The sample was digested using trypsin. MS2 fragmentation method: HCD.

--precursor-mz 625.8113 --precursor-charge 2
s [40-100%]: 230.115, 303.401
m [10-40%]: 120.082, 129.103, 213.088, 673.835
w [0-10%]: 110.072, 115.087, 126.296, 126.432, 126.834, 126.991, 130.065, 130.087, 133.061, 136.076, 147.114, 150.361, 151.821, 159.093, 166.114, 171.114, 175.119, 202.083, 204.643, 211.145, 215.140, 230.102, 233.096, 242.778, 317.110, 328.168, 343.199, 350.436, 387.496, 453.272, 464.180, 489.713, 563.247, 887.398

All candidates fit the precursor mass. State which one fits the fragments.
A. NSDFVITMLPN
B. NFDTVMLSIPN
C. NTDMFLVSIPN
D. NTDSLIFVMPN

Select A (NSDFVITMLPN).

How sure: 0.99
Assigned peaks: 230.12 [y2+], 213.09 [y2-NH3+], 120.08 [immonium F], 202.08 [b2+], 133.06 [y1+], 563.25 [b5+], 317.11 [b3+], 343.20 [y3+], 464.18 [b4+], 233.10 [internal TM], 211.15 [internal LP], 215.14 [internal IT]